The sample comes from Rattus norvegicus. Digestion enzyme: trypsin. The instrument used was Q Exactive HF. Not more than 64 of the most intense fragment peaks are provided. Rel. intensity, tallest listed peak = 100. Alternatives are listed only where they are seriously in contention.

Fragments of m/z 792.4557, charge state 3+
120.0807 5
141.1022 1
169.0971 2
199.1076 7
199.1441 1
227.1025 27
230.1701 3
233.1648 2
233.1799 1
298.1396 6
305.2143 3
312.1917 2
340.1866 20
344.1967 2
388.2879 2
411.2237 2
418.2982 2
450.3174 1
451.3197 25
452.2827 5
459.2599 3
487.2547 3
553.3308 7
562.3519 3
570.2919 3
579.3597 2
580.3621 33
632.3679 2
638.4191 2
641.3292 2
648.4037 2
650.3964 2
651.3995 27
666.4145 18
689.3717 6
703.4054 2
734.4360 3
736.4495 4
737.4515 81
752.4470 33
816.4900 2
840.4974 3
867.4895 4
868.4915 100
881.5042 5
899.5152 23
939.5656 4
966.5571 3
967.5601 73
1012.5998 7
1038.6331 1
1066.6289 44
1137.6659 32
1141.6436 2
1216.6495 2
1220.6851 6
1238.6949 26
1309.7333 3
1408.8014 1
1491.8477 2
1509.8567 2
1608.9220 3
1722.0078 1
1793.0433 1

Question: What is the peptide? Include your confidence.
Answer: (tmtpro)-FTIAMVVAPELFTAEK(tmtpro) (prob. 0.99)

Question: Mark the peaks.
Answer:
- 120.0807: imm. F
- 141.1022: internal AP-CO
- 169.0971: internal AP
- 199.1076: internal PE-CO
- 199.1441: internal VV
- 227.1025: internal PE
- 298.1396: internal APE
- 305.2143: intact tag
- 340.1866: internal PEL
- 411.2237: internal APEL
- 451.3197: y1
- 452.2827: b1
- 487.2547: internal PELF
- 553.3308: b2
- 562.3519: y2-H2O
- 580.3621: y2
- 638.4191: a3
- 648.4037: b3-H2O
- 651.3995: y3
- 666.4145: b3
- 734.4360: y4-H2O
- 737.4515: b4
- 752.4470: y4
- 840.4974: a5
- 868.4915: b5
- 881.5042: y5-H2O
- 899.5152: y5
- 939.5656: a6
- 967.5601: b6
- 1012.5998: y6
- 1038.6331: a7
- 1066.6289: b7
- 1137.6659: b8
- 1141.6436: y7
- 1220.6851: y8-H2O
- 1238.6949: y8
- 1309.7333: y9
- 1408.8014: y10

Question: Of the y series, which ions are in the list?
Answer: y1, y2, y3, y4, y5, y6, y7, y8, y9 and y10.